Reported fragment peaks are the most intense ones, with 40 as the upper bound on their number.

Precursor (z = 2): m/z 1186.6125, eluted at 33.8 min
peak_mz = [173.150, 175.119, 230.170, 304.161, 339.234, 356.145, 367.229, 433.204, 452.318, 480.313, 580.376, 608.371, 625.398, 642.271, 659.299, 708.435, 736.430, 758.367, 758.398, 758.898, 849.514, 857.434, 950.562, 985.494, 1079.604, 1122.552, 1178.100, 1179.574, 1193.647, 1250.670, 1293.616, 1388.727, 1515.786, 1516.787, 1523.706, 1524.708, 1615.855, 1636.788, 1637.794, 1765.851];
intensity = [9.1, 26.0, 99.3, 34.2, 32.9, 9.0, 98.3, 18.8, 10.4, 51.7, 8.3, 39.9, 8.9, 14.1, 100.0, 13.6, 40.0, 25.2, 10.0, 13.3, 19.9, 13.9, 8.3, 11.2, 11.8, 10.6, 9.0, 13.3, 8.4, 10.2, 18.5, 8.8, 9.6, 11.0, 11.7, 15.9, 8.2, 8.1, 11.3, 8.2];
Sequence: (+229.16)-HLQQLTENGHQVVPEEER
Certainty: high, 99%
PTMs: a TMT 6/10/11-plex tag on the N-terminus
Molecular formula: C98[13C]4H163N30[15N]O34
Calculated monoisotopic mass: 2371.2083 Da
Error: +0.9 ppm
Bonds covered: 16 of 17
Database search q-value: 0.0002
Source protein: Protein Obscurin (Obsc, A8DYP0)
Location: 3856-3873
Species: Drosophila melanogaster
Precursor neutral mass: 2371.210 Da
Ion assignments: 175.119 is y1; 304.161 is y2; 433.204 is y3; 659.299 is y5; 758.367 is y6; 857.434 is y7; 985.494 is y8; 1122.552 is y9; 1179.574 is y10; 1293.616 is y11; 1523.706 is y13; 1636.788 is y14; 367.229 is b1; 480.313 is b2; 608.371 is b3; 736.430 is b4; 849.514 is b5; 950.562 is b6; 1079.604 is b7; 1193.647 is b8; 1250.670 is b9; 1515.786 is b11; 758.398 is b11(2+); 642.271 is y5-NH3; 339.234 is a1; 452.318 is a2; 580.376 is a3; 708.435 is a4; 1178.100 is p-NH3(2+); 356.145 is internal PEE; 230.170 is whole tag; 758.898 is b11(2+) isotope; 1516.787 is b11 isotope; 1524.708 is y13 isotope; 1637.794 is y14 isotope

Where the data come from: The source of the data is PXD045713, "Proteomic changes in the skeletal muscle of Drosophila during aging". The sample was sourced from Drosophila melanogaster. Recorded for this sample: run type: fraction series; strain: w1118; material: thorax (skeletal muscle), male; mixed conditions: age 1 week and 8 weeks; fraction: 9. The proteins were cleaved with trypsin. Instrument used: Orbitrap Fusion. Fragmentation used: HCD.